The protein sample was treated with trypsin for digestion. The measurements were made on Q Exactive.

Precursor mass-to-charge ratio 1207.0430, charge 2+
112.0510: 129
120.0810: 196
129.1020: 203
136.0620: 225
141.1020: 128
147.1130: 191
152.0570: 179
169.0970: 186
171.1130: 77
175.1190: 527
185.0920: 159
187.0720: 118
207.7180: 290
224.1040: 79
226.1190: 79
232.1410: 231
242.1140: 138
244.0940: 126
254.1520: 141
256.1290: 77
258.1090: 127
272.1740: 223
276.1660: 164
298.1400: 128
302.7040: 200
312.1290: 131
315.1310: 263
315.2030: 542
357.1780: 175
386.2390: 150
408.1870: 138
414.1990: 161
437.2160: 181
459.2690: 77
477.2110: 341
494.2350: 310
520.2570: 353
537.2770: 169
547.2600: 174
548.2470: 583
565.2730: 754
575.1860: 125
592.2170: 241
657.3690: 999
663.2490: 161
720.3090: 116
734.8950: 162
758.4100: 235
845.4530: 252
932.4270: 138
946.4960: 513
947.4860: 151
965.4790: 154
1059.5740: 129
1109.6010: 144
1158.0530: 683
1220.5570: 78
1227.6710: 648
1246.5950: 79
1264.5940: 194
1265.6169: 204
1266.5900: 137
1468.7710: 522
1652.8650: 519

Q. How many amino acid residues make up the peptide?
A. It contains 25 residues.

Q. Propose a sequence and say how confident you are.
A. S[Phospho]LAS[Phospho]NGAPSPGSPALTSTPTGGLGR
Probability correct: 0.99

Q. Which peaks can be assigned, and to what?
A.
175.1190  y1
224.1040  internal SPG-H2O
226.1190  internal GAP
232.1410  y2
242.1140  internal SPG
254.1520  b3-H3PO4
256.1290  internal APS
357.1780  internal TPTG
459.2690  y5
592.2170  b6-H3PO4
657.3690  y7
663.2490  b7-H3PO4
734.8950  y16^2
758.4100  y8
845.4530  y9
946.4960  y10
1059.5740  y11
1158.0530  prec-H3PO4^2
1227.6710  y13
1468.7710  y16
1652.8650  y18

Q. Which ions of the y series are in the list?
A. y1, y2, y5, y7, y8, y9, y10, y11, y13, y16 and y18.

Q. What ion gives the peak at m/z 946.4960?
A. The peak at m/z 946.4960 belongs to y10, i.e. the last 10 residues (TSTPTGGLGR), charge 1+.

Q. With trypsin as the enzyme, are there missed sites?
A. None were missed.